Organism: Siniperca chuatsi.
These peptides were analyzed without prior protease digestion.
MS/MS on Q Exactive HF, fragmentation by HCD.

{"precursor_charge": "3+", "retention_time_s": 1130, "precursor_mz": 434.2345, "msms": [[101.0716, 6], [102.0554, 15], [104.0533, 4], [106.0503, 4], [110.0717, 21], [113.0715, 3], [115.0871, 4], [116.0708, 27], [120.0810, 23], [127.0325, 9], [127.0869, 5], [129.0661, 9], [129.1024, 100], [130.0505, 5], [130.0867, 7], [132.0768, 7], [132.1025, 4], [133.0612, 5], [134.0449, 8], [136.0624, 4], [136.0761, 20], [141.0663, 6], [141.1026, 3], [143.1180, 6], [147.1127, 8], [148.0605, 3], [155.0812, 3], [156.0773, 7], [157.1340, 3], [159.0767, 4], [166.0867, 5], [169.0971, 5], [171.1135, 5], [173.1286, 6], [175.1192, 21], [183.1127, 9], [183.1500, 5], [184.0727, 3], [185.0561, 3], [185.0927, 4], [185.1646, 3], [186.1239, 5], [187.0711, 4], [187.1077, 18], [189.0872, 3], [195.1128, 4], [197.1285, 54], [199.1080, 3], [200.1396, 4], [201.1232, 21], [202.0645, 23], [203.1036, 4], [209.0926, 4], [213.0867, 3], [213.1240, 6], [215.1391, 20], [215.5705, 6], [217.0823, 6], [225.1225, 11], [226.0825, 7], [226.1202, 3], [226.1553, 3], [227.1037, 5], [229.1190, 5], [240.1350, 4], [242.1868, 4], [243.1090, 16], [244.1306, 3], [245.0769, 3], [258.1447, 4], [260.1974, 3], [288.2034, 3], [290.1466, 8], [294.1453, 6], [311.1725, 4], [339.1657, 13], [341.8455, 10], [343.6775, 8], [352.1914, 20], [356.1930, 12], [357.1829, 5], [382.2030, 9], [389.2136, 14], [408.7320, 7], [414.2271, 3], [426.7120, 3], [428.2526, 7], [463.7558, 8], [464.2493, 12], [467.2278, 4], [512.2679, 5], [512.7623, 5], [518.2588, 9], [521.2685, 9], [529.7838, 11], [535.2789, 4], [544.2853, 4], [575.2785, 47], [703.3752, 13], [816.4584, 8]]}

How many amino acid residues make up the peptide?
11 residues.

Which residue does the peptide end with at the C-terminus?
R (arginine).

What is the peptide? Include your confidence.
ELNQIKGEVDR, probability 0.99

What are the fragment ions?
y(5) = 575.2785 | y(1) = 175.1192 | y(6)^2 = 352.1914 | a(2) = 215.1391 | a(1) = 102.0554 | y(3) = 389.2136 | b(3)-H2O = 339.1657 | y(6) = 703.3752 | int LNQ = 356.1930 | y(8)-NH3^2 = 464.2493 | y(9)^2 = 529.7838 | b(2)-H2O = 225.1225 | y(4) = 518.2588 | y(9)-NH3^2 = 521.2685 | y(6)-NH3^2 = 343.6775 | y(8)-H2O^2 = 463.7558 | y(2) = 290.1466 | y(7) = 816.4584 | y(7)^2 = 408.7320 | int IKGE = 428.2526 | Q immonium = 101.0716 | b(4)-H2O = 467.2278 | y(3)^2 = 195.1128

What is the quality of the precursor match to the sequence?
Expected m/z 434.2334; deviation +2.6 ppm.